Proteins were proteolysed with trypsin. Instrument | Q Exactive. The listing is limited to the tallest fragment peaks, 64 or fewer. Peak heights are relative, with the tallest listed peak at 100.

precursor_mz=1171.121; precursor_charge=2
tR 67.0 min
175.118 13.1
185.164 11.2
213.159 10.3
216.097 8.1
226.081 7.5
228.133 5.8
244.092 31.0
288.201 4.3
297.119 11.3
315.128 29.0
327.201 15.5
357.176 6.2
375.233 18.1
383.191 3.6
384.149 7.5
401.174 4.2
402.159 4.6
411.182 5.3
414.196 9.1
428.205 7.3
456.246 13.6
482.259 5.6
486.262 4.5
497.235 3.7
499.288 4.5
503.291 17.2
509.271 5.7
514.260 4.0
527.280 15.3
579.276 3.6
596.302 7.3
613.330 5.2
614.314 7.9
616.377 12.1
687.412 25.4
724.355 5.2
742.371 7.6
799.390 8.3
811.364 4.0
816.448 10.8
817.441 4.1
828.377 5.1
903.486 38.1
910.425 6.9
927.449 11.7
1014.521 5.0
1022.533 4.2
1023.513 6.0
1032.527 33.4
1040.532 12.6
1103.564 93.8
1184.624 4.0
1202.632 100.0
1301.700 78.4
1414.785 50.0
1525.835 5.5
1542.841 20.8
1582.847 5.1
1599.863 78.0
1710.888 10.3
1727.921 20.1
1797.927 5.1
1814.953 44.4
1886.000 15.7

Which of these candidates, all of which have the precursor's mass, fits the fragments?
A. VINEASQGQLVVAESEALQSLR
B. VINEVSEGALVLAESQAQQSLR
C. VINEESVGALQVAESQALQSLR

A (VINEASQGQLVVAESEALQSLR). Series b and y, matched ions: 27 for A, 9 for B and 10 for C.

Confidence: 99%
Explained peaks: 1202.632 -> y11; 1103.564 -> y10; 1301.700 -> y12; 1599.863 -> y15; 1414.785 -> y13; 1814.953 -> y17; 903.486 -> y8; 1032.527 -> y9; 244.092 -> int. NE; 315.128 -> int. NEA; 687.412 -> y6; 1542.841 -> y14; 1727.921 -> y16; 375.233 -> y3; 503.291 -> y4; 1886.000 -> y18; 327.201 -> b3; 527.280 -> b5; 456.246 -> b4; 175.118 -> y1; 1040.532 -> b10; 616.377 -> y5; 927.449 -> b9; 297.119 -> int. NEA-H2O; 185.164 -> a2; 816.448 -> y7; 1710.888 -> y16-NH3; 213.159 -> b2; 799.390 -> b8; 216.097 -> int. SQ; 614.314 -> b6; 742.371 -> b7; 226.081 -> int. NE-H2O; 596.302 -> b6-H2O; 910.425 -> b9-NH3; 357.176 -> int. INE; 1023.513 -> b10-NH3; 228.133 -> int. IN; 509.271 -> b5-H2O; 724.355 -> b7-H2O; 1582.847 -> y15-NH3; 1797.927 -> y17-NH3; 1014.521 -> y9-H2O; 402.159 -> int. NEAS; 486.262 -> y4-NH3; 499.288 -> a5; 288.201 -> y2; 401.174 -> int. SQGQ; 1184.624 -> y11-H2O